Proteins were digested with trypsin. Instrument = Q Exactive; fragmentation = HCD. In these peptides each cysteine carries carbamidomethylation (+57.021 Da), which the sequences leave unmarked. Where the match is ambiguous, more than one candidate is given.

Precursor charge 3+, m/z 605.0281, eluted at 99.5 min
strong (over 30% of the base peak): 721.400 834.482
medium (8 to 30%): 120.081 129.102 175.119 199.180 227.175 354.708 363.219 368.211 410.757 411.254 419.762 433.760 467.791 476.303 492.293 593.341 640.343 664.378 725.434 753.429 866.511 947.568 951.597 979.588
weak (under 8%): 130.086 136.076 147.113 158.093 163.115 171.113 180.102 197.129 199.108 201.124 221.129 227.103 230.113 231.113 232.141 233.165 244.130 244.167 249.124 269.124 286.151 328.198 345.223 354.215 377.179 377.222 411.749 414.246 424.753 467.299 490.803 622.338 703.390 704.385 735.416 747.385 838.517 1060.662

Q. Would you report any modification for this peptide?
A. No reportable modification.

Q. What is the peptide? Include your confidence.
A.
1) ERKPEILLIGATFIGR (0.99)

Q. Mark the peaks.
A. imm(F) at 120.081 | y1-17 at 158.093 | internal-IG at 171.113 | y1 at 175.119 | internal-PE-28 at 199.108 | internal-IL-28 at 199.180 | internal-TF-28 at 221.129 | internal-PE at 227.103 | internal-IL at 227.175 | internal-GAT at 230.113 | internal-TF-18 at 231.113 | y2 at 232.141 | internal-TF at 249.124 | b2-17 at 269.124 | b2 at 286.151 | y3-17 at 328.198 | y3 at 345.223 | b6-18^2+ at 368.211 | b3 at 414.246 | b7-18^2+ at 424.753 | b7^2+ at 433.760 | y4 at 492.293 | y5 at 593.341 | b5-18 at 622.338 | b5 at 640.343 | y6 at 664.378 | y7-18 at 703.390 | y7 at 721.400 | a6 at 725.434 | b6-18 at 735.416 | b6 at 753.429 | y8 at 834.482 | a7 at 838.517 | b7 at 866.511 | y9 at 947.568 | a8 at 951.597 | b8 at 979.588 | y10 at 1060.662

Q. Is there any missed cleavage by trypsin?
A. Cleavage did not occur after R2; the total is 1.